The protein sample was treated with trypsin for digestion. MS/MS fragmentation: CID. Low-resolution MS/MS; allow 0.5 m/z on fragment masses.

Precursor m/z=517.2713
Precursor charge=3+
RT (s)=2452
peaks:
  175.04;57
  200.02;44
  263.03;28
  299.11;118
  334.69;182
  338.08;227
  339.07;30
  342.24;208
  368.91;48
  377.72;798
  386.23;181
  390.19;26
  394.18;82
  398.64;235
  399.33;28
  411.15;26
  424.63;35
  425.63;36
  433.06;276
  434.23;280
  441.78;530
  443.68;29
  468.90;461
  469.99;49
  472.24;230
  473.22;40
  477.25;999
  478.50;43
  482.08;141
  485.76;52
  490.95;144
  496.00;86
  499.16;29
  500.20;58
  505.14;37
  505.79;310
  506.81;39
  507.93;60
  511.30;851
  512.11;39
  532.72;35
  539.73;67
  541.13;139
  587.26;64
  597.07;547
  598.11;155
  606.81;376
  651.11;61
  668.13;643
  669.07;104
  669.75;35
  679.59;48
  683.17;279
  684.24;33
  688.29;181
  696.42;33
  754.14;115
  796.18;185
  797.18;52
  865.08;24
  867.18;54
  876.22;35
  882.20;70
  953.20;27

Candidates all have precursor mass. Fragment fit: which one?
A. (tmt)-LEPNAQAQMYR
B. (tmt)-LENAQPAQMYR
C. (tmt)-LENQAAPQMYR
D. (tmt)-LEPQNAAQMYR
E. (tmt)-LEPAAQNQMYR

(tmt)-LEPNAQAQMYR, candidate A.

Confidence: high
Peak annotations:
| m/z | ion |
|---|---|
| 175.04 | y1 |
| 299.11 | y4^2 |
| 334.69 | y5^2 |
| 338.08 | y2 |
| 342.24 | b4^2 |
| 377.72 | b5^2 |
| 398.64 | y6^2 |
| 434.23 | y7^2 |
| 441.78 | b6^2 |
| 468.90 | y3 |
| 469.99 | y3 iso1 |
| 472.24 | b2 |
| 473.22 | b2 iso1 |
| 477.25 | b7^2 |
| 490.95 | y8^2 |
| 511.30 | prec-18^3 |
| 539.73 | y9^2 |
| 541.13 | b8^2 or a3 |
| 597.07 | y4 |
| 598.11 | y4 iso1 |
| 606.81 | b9^2 |
| 668.13 | y5 |
| 669.07 | y5 iso1 |
| 683.17 | b4 |
| 684.24 | b4 iso1 |
| 688.29 | b10^2 |
| 754.14 | b5 |
| 796.18 | y6 |
| 797.18 | y6 iso1 |
| 867.18 | y7 |
| 882.20 | b6 |